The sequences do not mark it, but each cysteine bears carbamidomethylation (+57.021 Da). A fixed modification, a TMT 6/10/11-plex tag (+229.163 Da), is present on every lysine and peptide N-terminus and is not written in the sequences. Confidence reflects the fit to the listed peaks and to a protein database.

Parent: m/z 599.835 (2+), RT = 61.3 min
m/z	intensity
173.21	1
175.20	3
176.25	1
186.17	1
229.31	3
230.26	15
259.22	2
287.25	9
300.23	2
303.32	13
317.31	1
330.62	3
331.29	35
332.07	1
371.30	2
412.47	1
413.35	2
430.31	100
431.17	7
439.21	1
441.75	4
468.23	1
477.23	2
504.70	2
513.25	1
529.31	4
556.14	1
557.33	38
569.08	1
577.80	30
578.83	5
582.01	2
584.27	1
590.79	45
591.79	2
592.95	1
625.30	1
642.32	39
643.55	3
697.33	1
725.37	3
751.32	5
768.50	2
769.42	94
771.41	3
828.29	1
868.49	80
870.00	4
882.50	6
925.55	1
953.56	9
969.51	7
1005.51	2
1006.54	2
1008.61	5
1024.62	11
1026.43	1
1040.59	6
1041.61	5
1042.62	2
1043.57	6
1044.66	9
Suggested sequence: TPEPDLAAR
ID confidence: 99%
Molecular formula: C49[13C]4H88N13[15N]O17
Matched intensity: 76%
Bonds covered: 7 of 8
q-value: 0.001
Organism: Paratrimastix pyriformis
Residues whose order the peaks leave open: P4-D5
Peaks accounted for: y(1) 175.20; y(2)-NH3 229.31; y(3)-NH3 300.23; a(1) 303.32; b(1) 331.29; y(4) 430.31; y(4) 13C 431.17; a(3) 529.31; b(3) 557.33; precursor-H2O^2 590.79; y(6) 642.32; b(5)-H2O 751.32; b(5) 769.42; y(7) 771.41; y(8) 868.49; b(6) 882.50; b(7) 953.56; b(8) 1024.62

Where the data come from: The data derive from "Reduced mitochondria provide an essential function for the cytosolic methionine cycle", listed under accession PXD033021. Material from Paratrimastix pyriformis was analysed. Differential centrifugation fractions (9 pellets plus cytosol); SP3 trypsin digestion; TMT10plex labelling; pooled and high-pH reversed-phase fractionated into 8 fractions; nanoLC on 50 cm EASY-Spray column, Orbitrap Fusion SPS-MS3. Proteins were digested with trypsin. How were the spectra acquired? On Orbitrap Fusion, using CID. Low-resolution MS/MS; allow 0.5 m/z on fragment masses.